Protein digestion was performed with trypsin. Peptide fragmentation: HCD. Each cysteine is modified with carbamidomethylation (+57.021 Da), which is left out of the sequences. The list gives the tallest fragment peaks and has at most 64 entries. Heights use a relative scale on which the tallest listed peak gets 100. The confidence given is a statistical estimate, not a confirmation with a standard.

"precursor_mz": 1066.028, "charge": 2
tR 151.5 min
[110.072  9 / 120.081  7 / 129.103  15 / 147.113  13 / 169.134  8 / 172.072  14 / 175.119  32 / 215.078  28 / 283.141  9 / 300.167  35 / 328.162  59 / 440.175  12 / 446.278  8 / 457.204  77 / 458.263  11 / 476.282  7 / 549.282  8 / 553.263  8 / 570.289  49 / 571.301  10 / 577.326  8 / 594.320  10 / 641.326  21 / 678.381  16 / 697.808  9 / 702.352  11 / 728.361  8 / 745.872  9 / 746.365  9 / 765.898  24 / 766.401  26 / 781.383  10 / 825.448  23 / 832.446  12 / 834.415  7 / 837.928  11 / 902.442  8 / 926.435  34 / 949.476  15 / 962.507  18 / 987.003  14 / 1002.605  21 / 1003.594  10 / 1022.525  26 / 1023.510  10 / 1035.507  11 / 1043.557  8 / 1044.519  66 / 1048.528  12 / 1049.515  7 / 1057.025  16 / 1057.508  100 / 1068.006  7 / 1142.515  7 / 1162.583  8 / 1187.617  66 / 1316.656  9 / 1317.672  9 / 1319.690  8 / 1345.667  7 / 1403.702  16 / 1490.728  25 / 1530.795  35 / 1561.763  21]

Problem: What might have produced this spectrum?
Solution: {"[Carbamyl]-GNIELASSEPQHFTTTVTR": "very strong"}

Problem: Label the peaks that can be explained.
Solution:
- 110.072: imm H
- 120.081: imm F
- 175.119: y(1)
- 215.078: b(2)
- 300.167: a(3)
- 328.162: b(3)
- 440.175: b(4)-NH3
- 457.204: b(4)
- 476.282: y(4)
- 553.263: b(5)-NH3
- 570.289: b(5)
- 577.326: y(5)
- 594.320: y(10)²⁺
- 641.326: b(6)
- 678.381: y(6)
- 702.352: y(12)²⁺
- 728.361: b(7)
- 745.872: y(13)²⁺
- 781.383: y(14)²⁺
- 825.448: y(7)
- 837.928: y(15)²⁺
- 902.442: y(16)²⁺
- 926.435: b(9)-H2O
- 962.507: y(8)
- 1057.025: precursor-H2O²⁺
- 1057.508: precursor-NH3²⁺
- 1187.617: y(10)
- 1316.656: y(11)
- 1403.702: y(12)
- 1490.728: y(13)
- 1561.763: y(14)

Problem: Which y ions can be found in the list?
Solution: y1, y4, y5, y6, y7, y8, y10, y11, y12, y13, y14, y15 and y16.